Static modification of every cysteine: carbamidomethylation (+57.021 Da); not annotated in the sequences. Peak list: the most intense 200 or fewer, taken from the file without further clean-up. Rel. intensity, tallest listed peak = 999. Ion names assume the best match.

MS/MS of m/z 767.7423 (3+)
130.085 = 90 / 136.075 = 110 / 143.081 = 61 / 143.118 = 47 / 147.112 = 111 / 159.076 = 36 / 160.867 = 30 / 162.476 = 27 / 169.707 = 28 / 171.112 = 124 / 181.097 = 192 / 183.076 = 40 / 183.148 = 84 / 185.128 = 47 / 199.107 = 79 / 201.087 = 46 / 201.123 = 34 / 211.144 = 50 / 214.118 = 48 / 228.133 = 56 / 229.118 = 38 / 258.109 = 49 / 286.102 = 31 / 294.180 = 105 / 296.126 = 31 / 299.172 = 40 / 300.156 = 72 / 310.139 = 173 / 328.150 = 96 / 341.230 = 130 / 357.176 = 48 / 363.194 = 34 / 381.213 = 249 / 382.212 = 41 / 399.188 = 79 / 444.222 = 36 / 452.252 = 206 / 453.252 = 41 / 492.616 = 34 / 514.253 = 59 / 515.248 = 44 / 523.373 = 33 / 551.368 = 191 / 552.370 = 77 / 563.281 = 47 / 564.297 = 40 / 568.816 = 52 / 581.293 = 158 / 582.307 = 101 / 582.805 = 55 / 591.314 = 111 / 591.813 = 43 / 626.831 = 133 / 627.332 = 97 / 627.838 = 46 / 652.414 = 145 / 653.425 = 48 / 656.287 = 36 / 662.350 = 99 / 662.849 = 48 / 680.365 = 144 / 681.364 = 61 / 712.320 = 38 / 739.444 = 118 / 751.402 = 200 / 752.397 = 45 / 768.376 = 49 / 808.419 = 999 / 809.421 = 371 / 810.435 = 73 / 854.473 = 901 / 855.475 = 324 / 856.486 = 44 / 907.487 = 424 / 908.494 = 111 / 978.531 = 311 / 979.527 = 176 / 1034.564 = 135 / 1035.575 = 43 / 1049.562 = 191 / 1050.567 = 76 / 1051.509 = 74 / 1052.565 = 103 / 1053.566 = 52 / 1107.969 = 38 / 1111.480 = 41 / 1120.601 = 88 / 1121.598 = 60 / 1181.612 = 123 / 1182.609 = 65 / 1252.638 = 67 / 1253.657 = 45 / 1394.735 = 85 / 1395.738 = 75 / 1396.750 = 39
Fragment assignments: y1 (147.11); y2 (294.18); y3 (381.21); y4 (452.25); y5 (581.29); y6 (680.37); y7 (751.40); y8 (808.42); y9 (907.49); y10 (978.53); y11 (1049.56); y12 (1120.60); b3 (341.23); b5 (551.37); b6 (652.41); b7 (739.44); b8 (854.47); b10 (1052.57); b11 (1181.61); b11^2 (591.31); b12 (1252.64); b12^2 (626.83); b13^2 (662.35); b14 (1394.74); y1-NH3 (130.09); y5-H2O (563.28); b10-H2O (1034.56); b11-H2O^2 (582.31); a5 (523.37); AA internal (143.08); AV-CO internal (143.12); AS internal (159.08); AV internal (171.11); PT-H2O internal (181.10); EA-H2O internal (183.08); PI-CO internal (183.15); LA internal (185.13); PT internal (199.11); EA internal (201.09); VE-CO internal (201.12); PI internal (211.14); AAA internal (214.12); AVG internal (228.13); VE internal (229.12); AAVG internal (299.17); AVE internal (300.16); PTE-H2O internal (310.14); PTE internal (328.15); GAVE internal (357.18); PTEA internal (399.19); PITSD internal (514.25); y4 13C (453.25); b5 13C (552.37); b11-H2O^2 13C (582.81); b11^2 13C (591.81); b12^2 13C (627.33); b12^2 13C2 (627.84); b13^2 13C (662.85); y6 13C (681.36); y8 13C (809.42); b8 13C (855.48); b8 13C2 (856.49); y9 13C (908.49); y10 13C (979.53); b10-H2O 13C (1035.58); y11 13C (1050.57); b10 13C (1053.57); y12 13C (1121.60); b11 13C (1182.61); b14 13C (1395.74); b14 13C2 (1396.75)
Putative IDs:
1. RLAPITSDPTEAAAVGAVEASFK (0.99)
Mods: none
Elemental formula: C101H165N27O34
Monoisotopic mass: 2300.2012 Da
Matched intensity: 90%
Backbone bonds with an ion: 18 of 22
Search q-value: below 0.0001
Protein: Pyruvate kinase PKM (Pkm, P52480)
Protein positions: 400-422

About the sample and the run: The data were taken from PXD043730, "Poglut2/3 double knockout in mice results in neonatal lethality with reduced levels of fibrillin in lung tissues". Sampled organism(s): Mus musculus. The protease used was trypsin. MS2 spectra: HCD, acquired on Q Exactive.